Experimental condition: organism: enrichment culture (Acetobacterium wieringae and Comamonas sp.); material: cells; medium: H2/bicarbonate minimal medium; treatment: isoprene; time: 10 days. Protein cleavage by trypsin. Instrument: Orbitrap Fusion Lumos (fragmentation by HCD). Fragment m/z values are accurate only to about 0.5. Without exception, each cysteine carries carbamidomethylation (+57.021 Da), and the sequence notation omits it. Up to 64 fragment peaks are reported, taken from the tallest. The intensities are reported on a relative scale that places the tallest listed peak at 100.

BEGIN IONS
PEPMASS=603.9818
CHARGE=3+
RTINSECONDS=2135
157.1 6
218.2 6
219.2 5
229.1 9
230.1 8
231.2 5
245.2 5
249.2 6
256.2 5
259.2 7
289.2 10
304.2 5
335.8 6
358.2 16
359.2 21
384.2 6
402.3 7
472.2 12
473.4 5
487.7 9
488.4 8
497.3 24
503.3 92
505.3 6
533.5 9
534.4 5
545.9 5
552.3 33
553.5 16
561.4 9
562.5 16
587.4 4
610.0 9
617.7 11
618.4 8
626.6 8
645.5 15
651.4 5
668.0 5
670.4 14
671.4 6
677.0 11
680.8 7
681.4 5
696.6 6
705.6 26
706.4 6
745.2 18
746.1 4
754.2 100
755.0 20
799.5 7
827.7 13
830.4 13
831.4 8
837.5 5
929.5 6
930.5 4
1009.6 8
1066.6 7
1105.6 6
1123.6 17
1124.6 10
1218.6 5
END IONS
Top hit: GVFPGTQGGPLEHMIAAK
Match confidence: almost certain
Elemental formula: C81H128N22O23S
Calculated mass: 1808.9243 Da
Precursor error: -0.4 ppm
Matched intensity: 54%
Backbone bonds with an ion: 14 of 17
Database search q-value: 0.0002
Order taken from the database: G1-V2, P10-L11, A17-K18
Explained peaks: 218.2 -> y2, 289.2 -> y3, 402.3 -> y4, 533.5 -> y5, 670.4 -> y6, 335.8 -> y6^2, 799.5 -> y7, 1009.6 -> y9, 505.3 -> y9^2, 1066.6 -> y10, 1123.6 -> y11, 562.5 -> y11^2, 626.6 -> y12^2, 677.0 -> y13^2, 705.6 -> y14^2, 754.2 -> y15^2, 503.3 -> y15^3, 827.7 -> y16^2, 552.3 -> y16^3, 157.1 -> b2, 304.2 -> b3, 671.4 -> y6 isotope, 1124.6 -> y11 isotope